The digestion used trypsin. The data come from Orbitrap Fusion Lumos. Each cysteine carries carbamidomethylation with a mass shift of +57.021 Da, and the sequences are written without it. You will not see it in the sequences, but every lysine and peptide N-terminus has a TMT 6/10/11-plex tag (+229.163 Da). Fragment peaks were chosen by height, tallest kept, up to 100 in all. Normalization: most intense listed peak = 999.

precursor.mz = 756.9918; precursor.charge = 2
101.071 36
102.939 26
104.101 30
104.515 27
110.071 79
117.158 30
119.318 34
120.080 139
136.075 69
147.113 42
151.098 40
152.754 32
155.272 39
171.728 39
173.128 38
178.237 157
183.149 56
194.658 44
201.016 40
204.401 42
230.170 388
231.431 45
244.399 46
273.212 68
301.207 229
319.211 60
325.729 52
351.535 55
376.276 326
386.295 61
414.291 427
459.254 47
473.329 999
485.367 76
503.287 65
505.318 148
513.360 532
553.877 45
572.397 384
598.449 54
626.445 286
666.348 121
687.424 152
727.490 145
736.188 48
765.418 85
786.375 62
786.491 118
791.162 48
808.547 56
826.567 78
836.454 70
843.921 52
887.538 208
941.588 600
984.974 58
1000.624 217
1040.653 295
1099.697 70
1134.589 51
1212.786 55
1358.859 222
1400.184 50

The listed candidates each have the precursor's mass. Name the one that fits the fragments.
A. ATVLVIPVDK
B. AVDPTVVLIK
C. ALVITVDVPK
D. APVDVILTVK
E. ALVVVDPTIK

Candidate C: ALVITVDVPK.

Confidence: 0.99
Peak annotations: y2+ 473.329, b7+ 941.588, b3+ 513.360, b2+ 414.291, cleaved tag 230.170, y3+ 572.397, y1+ 376.276, b8+ 1040.653, b4+ 626.445, b1+ 301.207, y7+ 1000.624, y6+ 887.538, y4+ 687.424, b5+ 727.490, y5+ 786.491, b6+ 826.567, a3+ 485.367, y8+ 1099.697, a1+ 273.212, a2+ 386.295, b6-H2O+ 808.547, y9+ 1212.786, a4+ 598.449